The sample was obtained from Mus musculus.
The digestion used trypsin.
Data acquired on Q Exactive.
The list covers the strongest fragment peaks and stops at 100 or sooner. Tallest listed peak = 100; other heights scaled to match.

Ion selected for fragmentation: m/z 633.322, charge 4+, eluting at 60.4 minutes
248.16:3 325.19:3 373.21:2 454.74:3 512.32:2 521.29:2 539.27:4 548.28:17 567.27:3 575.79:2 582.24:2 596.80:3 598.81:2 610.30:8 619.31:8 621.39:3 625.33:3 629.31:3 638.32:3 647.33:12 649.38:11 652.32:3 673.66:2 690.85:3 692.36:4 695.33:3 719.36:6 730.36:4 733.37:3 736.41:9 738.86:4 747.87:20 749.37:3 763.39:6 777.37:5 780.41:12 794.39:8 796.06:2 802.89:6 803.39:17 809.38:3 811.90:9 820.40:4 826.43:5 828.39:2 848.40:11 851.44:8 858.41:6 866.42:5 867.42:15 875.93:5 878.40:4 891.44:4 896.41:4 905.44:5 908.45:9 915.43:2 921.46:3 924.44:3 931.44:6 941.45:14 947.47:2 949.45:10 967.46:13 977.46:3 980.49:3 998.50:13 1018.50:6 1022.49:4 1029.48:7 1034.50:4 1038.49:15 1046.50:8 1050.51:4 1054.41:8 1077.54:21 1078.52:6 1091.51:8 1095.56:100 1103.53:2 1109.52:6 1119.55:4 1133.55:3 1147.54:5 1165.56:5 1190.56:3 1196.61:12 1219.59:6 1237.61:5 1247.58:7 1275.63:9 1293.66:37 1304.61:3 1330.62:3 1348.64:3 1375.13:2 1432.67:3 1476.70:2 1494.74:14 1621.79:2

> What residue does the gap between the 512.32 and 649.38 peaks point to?
Delta = 137.06; match: histidine (H) (residue mass 137.06).

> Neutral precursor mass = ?
Taking the proton mass 1.00728 off the m/z and then multiplying by 4 gives 2529.259 Da.

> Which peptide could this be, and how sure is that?
1) KNVLGHMQQGGSPTPFDRNFATK	very strong

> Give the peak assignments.
1095.56: y9+
1293.66: y11+
747.87: y14++
548.28: y9++
803.39: y15-NH3++
867.42: y16-NH3++
1038.49: y19++
1494.74: y14+
941.45: y17++
998.50: y8+
967.46: b18-NH3++
647.33: y11++
1196.61: y10+
649.38: b6+
811.90: y15++
736.41: y6+
851.44: y7+
619.31: b12++
610.30: b12-H2O++
1029.48: y19-H2O++
719.36: y13++
802.89: y15-H2O++
763.39: y21+++
875.93: y16++
1237.61: b12+
777.37: int(PFDRNF)
730.36: y20+++
539.27: y9-H2O++
738.86: y14-H2O++
325.19: b6++
567.27: b11-NH3++
248.16: y2+
690.85: y12++
621.39: a6+
454.74: b8++
1133.55: b11-NH3+
638.32: y11-H2O++
575.79: b11++
512.32: b5+
598.81: y10++
673.66: y18+++

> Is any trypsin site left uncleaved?
Yes; the enzyme missed 2, after K1 and R18.

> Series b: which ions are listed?
b5, b6, b8, b11 and b12.

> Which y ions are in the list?
y2, y6, y7, y8, y9, y10, y11, y12, y13, y14, y15, y16, y17, y18, y19, y20 and y21.